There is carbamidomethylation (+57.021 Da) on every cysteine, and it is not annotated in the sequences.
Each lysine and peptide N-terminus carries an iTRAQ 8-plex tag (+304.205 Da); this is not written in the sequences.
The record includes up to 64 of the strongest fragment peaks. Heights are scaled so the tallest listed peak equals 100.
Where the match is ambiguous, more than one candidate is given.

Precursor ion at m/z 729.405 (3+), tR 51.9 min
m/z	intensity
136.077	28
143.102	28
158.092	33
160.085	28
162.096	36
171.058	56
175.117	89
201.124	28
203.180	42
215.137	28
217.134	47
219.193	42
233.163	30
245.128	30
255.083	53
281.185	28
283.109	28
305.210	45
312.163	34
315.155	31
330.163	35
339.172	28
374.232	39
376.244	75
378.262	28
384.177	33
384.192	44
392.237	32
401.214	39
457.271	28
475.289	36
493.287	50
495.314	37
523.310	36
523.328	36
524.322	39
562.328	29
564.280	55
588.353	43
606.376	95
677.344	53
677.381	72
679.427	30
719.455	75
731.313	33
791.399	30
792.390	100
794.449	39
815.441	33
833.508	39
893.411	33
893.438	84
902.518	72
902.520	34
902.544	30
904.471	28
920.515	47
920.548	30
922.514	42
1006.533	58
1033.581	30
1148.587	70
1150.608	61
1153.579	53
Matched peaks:
136.08 → Y immonium
158.09 → y1-NH3
175.12 → y1
305.21 → whole tag
330.16 → int LTD
384.19 → y3-NH3
392.24 → b1
401.21 → y3
475.29 → b2-H2O
493.29 → b2
564.28 → y4
606.38 → b3
677.34 → y11++
719.46 → b4
792.39 → y6
833.51 → b5
893.44 → y7
902.52 → b6-H2O
920.55 → b6
1006.53 → y8
1153.58 → y9
Top hit: STLINSLFLTDLYPER
Confidence: secure
Modifications: only the fixed ones
Intensity explained: 40%
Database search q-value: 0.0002
Protein: Septin-2 (Septin2, P42208)
Precursor neutral mass: 2185.193 Da
Order taken from the database: D11-L12, P14-E15

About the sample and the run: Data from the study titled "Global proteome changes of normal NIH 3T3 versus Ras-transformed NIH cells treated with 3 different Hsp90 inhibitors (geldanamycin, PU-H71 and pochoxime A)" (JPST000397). Organism(s): Mus musculus. The sample: material: cultured fibroblast cells; time: 24 h treatment; medium: DMEM with 10% fetal bovine serum; mixed in run: normal NIH-3T3 and Ras-transformed NIH-3T3 cells treated with vehicle (DMSO), geldanamycin, PU-H71 or pochoxime A. Proteolysis: trypsin. Analysis was carried out on TripleTOF 5600.